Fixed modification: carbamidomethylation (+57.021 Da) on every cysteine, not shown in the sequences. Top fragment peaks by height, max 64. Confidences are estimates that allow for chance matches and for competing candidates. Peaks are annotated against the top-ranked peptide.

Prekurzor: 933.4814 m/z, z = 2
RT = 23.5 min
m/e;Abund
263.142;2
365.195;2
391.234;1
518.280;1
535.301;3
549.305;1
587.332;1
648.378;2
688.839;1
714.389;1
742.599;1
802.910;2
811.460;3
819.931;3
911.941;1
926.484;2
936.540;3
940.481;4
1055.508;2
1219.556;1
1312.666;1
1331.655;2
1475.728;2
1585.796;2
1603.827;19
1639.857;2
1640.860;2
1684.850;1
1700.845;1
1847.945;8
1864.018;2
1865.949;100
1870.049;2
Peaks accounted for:
mz,ion
263.142,y2
391.234,y3
940.481,y7
1331.655,y10
365.195,b3
535.301,b5
648.378,b6
811.460,b7
926.484,b8
1055.508,b9
1312.666,b11
1475.728,b12
1603.827,b13
1700.845,b14
518.280,b5-NH3
1585.796,b13-H2O
1865.949,precursor
549.305,int. EKYK
Candidates:
1) INHGILYDEEKYKPF (very likely)
Calculated mass: 1864.9359 Da
Error: +6.6 ppm
Backbone bonds with an ion: 10 of 14
Precursor neutral mass: 1864.948 Da

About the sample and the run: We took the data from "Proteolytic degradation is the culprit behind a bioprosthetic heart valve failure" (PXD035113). The analysed material came from Homo sapiens. Proteins were digested with trypsin. Run on maXis.